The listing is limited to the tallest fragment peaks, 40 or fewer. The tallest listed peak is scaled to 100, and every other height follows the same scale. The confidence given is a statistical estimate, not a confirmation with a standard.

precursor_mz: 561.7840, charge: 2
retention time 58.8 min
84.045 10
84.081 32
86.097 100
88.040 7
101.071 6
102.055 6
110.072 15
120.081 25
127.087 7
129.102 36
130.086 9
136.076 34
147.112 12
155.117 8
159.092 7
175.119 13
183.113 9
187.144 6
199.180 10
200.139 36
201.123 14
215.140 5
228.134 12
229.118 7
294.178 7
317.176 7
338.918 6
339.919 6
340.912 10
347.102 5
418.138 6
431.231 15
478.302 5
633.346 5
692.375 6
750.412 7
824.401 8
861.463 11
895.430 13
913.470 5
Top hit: NLAC(cam)ADALFK
Posterior probability: 99%
Modified residues: carbamidomethylation on C4
Precursor error: -0.4 ppm
Share of listed intensity explained: 57%
Cleavages seen: 5 of 9
Residues the ladder does not order: N1-L2, C4-D6, A7-L8
Peaks accounted for: imm. K-NH3 (84.08), imm. L/I (86.10), imm. D (88.04), imm. F (120.08), y(1)-H2O (129.10), y(1)-NH3 (130.09), y(1) (147.11), a(2) (200.14), b(2) (228.13), y(2) (294.18), int. C(cam)AD (347.10), int. AC(cam)AD (418.14), y(4) (478.30), y(7) (824.40), y(8) (895.43)

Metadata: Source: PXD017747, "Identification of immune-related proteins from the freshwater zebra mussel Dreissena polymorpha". organism=Dreissena polymorpha. The protease used was trypsin. Mass spectrometer: Q Exactive HF.